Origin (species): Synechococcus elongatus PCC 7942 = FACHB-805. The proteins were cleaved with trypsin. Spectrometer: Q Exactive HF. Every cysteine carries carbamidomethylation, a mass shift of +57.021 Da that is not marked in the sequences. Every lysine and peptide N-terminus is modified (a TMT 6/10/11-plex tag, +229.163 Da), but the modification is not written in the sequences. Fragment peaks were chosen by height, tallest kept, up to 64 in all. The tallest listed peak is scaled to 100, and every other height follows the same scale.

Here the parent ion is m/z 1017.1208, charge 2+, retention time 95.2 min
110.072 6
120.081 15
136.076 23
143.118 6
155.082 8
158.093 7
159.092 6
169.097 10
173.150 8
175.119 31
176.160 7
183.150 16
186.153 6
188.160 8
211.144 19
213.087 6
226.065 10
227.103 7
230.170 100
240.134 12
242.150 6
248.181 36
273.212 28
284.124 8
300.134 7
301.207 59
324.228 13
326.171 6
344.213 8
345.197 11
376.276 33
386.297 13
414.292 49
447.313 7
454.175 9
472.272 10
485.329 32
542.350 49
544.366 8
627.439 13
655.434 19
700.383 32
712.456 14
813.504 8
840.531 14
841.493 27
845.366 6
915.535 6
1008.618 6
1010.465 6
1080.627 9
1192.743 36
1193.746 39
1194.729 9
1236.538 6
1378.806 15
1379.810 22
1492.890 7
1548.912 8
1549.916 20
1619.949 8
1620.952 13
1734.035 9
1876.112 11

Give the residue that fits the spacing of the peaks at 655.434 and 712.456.
The match is glycine (G): gap 57.022, residue mass 57.021.

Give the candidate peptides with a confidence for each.
ALAGIGEPAALPLLLSAAR
Posterior probability: 99%
Not ruled out: n/a

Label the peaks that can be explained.
158.09 (y1-NH3); 175.12 (y1); 230.17 (tag ion); 240.13 (int(PAA)); 242.15 (int(LAG)); 273.21 (a1); 284.12 (int(GEP)); 301.21 (b1); 324.23 (int(LPL)); 386.30 (a2); 414.29 (b2); 485.33 (b3); 542.35 (b4); 627.44 (a5); 655.43 (b5); 712.46 (b6); 813.50 (a7); 840.53 (y8); 841.49 (b7); 1080.63 (b10); 1192.74 (y12); 1193.75 (y12 isotope); 1378.81 (y14); 1379.81 (y14 isotope); 1548.91 (y16); 1619.95 (y17); 1620.95 (y17 isotope)

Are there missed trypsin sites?
It has none.